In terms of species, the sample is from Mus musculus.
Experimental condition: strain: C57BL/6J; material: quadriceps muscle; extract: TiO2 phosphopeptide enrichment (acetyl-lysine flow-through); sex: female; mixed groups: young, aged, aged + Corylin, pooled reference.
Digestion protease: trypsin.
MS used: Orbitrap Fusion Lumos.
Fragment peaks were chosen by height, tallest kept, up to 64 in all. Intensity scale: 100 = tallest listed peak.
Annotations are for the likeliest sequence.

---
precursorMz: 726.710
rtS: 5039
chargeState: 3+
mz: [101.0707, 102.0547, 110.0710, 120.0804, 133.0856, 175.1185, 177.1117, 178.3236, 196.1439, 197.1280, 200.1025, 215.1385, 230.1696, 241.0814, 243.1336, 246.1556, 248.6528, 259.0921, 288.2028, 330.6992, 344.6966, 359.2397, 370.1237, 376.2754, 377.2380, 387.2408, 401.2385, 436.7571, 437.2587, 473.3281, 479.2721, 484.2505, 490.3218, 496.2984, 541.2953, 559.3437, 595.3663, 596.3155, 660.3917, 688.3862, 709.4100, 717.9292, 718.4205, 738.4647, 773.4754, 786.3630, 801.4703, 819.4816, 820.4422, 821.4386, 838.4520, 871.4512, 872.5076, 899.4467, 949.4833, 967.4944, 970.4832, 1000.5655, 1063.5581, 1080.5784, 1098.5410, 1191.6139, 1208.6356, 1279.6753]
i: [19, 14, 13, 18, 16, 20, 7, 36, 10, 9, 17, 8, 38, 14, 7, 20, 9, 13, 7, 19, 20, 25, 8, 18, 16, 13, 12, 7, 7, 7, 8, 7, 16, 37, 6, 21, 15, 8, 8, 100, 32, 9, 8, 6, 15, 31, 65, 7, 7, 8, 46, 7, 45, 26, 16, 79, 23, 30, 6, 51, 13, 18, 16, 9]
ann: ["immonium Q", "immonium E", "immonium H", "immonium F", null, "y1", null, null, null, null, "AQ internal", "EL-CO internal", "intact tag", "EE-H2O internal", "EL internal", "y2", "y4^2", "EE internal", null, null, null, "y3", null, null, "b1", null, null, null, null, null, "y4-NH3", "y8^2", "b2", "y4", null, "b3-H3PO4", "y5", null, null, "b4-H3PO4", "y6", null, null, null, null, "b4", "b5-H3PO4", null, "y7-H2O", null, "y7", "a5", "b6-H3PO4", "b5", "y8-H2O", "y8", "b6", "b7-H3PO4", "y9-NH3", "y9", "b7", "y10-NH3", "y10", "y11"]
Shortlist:
1. [+229.1629]-FLS[+79.9663]ELAQLEENVHLAR (confident, 99%)
PTMs: a TMT 6/10/11-plex tag on the N-terminus and phosphorylation on S3
Formula: C91[13C]4H154N24[15N]O31P
Theoretical neutral mass: 2177.1085 Da
Source protein: Myomesin 2 (Myom2, Q14BI5)
Protein positions: 104-119
Protein's organism: Mus musculus
Order not shown by the fragments: S3-E4